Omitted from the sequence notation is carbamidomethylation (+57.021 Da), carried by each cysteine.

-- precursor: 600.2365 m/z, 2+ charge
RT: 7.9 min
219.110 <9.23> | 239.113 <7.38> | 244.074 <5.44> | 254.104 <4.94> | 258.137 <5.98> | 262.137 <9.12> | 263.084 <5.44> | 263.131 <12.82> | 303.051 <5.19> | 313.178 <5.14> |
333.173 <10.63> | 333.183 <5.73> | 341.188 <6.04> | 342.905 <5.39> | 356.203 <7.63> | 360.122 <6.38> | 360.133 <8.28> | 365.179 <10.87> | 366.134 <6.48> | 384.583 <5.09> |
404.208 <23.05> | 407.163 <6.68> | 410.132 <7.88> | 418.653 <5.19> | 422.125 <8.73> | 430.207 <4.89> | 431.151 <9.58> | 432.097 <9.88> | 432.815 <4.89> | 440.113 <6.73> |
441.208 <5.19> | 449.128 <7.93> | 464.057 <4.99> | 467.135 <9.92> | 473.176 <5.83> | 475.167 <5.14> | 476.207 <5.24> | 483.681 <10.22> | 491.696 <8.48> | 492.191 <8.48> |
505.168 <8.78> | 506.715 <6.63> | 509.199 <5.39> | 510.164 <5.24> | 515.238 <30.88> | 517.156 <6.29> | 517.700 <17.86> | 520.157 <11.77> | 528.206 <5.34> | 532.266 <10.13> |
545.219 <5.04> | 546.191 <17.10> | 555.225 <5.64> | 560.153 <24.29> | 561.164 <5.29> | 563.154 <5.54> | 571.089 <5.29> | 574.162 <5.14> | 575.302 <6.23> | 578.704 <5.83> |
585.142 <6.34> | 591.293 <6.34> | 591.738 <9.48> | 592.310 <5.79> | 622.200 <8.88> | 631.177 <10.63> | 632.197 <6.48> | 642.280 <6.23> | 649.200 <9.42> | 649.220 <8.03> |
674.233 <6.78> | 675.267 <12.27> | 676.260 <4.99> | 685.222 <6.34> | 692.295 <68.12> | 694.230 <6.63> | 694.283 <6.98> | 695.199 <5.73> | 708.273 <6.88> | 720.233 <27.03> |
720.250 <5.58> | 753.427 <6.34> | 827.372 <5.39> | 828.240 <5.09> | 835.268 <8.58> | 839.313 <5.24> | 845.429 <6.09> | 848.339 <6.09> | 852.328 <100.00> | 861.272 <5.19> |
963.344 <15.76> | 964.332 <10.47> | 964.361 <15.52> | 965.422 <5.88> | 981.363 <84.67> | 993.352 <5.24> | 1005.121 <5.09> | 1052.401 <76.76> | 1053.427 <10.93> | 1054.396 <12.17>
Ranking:
1. FAECCQAADK	confident
Modified residues: only the fixed ones
Formula: C48H74N14O18S2
Mass error: -13.5 ppm
Matched intensity: 42%
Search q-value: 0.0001
Precursor neutral mass: 1198.458 Da
Order not shown by the fragments: D9-K10
Assigned peaks: 219.110 is b2, 262.137 is y2, 333.173 is y3, 404.208 is y4, 515.238 is y5-NH3, 517.700 is y9-H2O^2, 520.157 is int. CCQA, 532.266 is y5, 675.267 is y6-NH3, 692.295 is y6, 852.328 is y7, 964.332 is y8-NH3, 981.363 is y8, 1052.401 is y9

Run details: Sample details: organism: Macaca fascicularis; material: sperm. The protease here was trypsin. The instrument was timsTOF Pro.